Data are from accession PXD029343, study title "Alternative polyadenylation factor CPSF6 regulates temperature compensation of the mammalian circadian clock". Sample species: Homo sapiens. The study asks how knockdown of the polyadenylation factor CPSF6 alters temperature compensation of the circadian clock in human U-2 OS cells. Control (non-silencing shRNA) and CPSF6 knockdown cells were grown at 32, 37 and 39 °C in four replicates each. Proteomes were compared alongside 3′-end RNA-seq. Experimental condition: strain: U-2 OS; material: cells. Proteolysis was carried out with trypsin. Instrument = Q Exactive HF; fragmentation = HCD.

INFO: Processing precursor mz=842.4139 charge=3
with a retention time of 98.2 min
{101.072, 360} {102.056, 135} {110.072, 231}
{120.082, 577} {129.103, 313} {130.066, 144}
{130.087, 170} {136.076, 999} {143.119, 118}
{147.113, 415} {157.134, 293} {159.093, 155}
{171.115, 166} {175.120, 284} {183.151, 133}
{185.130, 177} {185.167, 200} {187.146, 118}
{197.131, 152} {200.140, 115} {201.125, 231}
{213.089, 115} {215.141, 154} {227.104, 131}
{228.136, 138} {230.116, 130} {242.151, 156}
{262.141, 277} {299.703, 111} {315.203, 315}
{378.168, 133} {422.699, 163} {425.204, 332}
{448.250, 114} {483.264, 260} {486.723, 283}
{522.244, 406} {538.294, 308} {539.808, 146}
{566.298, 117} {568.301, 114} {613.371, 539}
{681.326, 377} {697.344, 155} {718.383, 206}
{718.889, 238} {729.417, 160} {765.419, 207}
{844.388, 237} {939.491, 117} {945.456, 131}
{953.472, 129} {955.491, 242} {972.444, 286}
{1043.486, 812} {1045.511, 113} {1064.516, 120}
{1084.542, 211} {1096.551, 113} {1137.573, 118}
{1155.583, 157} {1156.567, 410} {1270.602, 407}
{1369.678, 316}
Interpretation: VHTVEDYQAIVDAEW(kyn)NILYDK (prob. 0.90)
Modified residues: oxidation to kynurenine on W15; Formula: C114H169N27O38; Calculated mass: 2524.2122 Da; Precursor mass error: +3.0 ppm; Bond coverage: 15 of 20; Protein match: T-complex protein 1 subunit eta (CCT7, Q99832); Residues: 257-277; Protein's organism: Homo sapiens; Neutral mass: 2524.220 Da; Residues the ladder does not order: V1-E5, N16-I17
Peak identities:
ion	m/z
imm(Q)	101.072
imm(E)	102.056
imm(H)	110.072
y1-H2O	129.103
y1-NH3	130.087
imm(Y)	136.076
y1	147.113
internal AI-CO	157.134
imm(W)	159.093
internal AI	185.130
internal NI-CO	200.140
internal TV	201.125
internal NI	228.136
y2	262.141
b7(2+)	422.699
y3	425.204
b8(2+)	486.723
b9(2+)	522.244
y4	538.294
b5	566.298
b6	681.326
y6	765.419
b7	844.388
y7	955.491
b8	972.444
b9	1043.486
y8	1084.542
y9-H2O	1137.573
y9	1155.583
b10	1156.567
y10	1270.602
y11	1369.678